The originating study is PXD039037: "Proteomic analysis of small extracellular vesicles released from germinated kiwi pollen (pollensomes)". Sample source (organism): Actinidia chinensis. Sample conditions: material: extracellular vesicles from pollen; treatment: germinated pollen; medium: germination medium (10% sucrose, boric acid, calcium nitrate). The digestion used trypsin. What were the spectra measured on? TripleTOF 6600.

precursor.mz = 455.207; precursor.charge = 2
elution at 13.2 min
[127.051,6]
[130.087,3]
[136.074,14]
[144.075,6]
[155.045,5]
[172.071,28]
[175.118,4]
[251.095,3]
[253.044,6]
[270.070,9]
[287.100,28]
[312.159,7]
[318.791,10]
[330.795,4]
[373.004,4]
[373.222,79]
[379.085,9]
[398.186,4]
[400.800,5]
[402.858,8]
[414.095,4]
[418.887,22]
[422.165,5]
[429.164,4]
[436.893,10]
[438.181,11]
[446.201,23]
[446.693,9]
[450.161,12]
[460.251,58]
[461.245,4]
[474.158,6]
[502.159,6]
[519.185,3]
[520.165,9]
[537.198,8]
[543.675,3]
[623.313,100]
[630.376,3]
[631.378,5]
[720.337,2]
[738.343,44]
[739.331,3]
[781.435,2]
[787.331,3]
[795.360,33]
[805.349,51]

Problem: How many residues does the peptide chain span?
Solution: Residue count: 8.

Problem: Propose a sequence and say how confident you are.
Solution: NGDYSPTR (confident, 99%)

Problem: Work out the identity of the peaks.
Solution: immonium Y 136.074, a(2) 144.075, b(2)-NH3 155.045, b(2) 172.071, y(1) 175.118, b(3)-NH3 270.070, b(3) 287.100, y(5)^2+ 312.159, y(3) 373.222, y(7)^2+ 398.186, a(4) 422.165, precursor-H2O^2+ 446.201, precursor-NH3^2+ 446.693, b(4) 450.161, y(4) 460.251, b(5)-H2O 519.185, b(5)-NH3 520.165, b(5) 537.198, y(5) 623.313, y(6)-H2O 720.337, y(6) 738.343, y(7) 795.360

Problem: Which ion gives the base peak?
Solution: The signal at m/z 623.313 corresponds to y(5), namely the last 5 residues (YSPTR), charge 1+.